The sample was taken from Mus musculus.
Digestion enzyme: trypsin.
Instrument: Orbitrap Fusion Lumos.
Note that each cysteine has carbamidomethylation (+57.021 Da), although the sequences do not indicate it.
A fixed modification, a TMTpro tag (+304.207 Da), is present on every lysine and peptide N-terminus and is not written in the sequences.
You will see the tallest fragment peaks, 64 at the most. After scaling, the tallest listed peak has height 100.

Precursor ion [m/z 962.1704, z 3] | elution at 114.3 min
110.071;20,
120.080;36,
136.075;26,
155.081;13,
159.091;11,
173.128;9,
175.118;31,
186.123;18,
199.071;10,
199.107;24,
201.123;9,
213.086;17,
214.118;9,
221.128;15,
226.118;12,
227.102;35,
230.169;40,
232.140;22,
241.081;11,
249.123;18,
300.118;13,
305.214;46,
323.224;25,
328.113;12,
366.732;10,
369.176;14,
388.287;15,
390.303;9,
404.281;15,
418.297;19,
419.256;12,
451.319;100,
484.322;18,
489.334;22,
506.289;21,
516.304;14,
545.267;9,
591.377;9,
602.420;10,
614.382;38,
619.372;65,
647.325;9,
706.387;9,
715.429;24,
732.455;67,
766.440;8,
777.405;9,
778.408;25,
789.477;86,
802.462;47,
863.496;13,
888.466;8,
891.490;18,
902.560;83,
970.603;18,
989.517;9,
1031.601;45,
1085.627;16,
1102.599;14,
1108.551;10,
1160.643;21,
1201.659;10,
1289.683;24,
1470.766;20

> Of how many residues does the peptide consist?
It has 20 residues.

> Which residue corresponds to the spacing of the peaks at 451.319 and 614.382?
Subtraction gives 163.063, which matches the residue mass of tyrosine (Y) (163.063).

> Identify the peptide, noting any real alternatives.
NSLLGLEEESETFESISTYK
Confidence: very strong

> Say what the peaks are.
immonium F (120.080); immonium Y (136.075); internal SL-28 (173.128); internal SL (201.123); internal TF-28 (221.128); internal TF (249.123); cleaved tag (305.214); b1 (419.256); y1 (451.319); b2 (506.289); a3 (591.377); y2 (614.382); b3 (619.372); y3 (715.429); b4 (732.455); b5 (789.477); y4 (802.462); b6 (902.560); b7 (1031.601); b8 (1160.643); b9 (1289.683)